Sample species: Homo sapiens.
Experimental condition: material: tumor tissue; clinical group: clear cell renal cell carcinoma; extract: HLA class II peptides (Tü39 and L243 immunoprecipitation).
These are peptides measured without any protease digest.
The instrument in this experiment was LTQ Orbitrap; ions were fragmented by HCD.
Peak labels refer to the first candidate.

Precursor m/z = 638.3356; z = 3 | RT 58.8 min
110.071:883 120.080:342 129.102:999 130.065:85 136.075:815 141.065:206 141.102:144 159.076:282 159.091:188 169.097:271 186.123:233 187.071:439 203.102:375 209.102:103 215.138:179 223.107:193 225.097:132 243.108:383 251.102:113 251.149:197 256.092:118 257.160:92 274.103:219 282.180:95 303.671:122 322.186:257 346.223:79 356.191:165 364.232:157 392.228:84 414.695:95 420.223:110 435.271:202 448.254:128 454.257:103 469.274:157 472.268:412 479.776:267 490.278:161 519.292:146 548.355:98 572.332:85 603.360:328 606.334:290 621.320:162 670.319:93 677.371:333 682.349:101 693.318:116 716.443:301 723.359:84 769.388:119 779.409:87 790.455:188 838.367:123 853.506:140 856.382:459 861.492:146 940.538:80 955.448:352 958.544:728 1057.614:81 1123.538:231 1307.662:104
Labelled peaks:
110.071  Imm-H
136.075  Imm-Y
141.102  internal PA-CO
159.076  a2
169.097  internal PA
186.123  internal GK
187.071  b2
209.102  internal AH
223.107  internal SY-CO
225.097  y2-H2O
243.108  y2
251.102  internal SY
251.149  internal HL
256.092  b3-H2O
257.160  internal AGK
274.103  b3
282.180  internal PAI
303.671  y5++
322.186  internal IAH
356.191  y3
364.232  internal HLI
420.223  internal YAGK
435.271  internal IAHL
448.254  internal GKYV
469.274  y4
479.776  y9++
490.278  internal PAIAH
603.360  internal PAIAHL
606.334  y5
677.371  y6
693.318  b7
779.409  b15++
790.455  y7
838.367  b8-H2O
856.382  b8
861.492  y8
940.538  y9-H2O
955.448  b9
958.544  y9
1057.614  y10
1123.538  b11
1307.662  b13
Candidate: GESYAGKYVPAIAHLIHS
ID confidence: 99%
PTMs: none | Protein: Probable serine carboxypeptidase CPVL (CPVL, Q9H3G5) | Protein positions: 202-219 | Order taken from the database: G1-E2, Y4-K7, H17-S18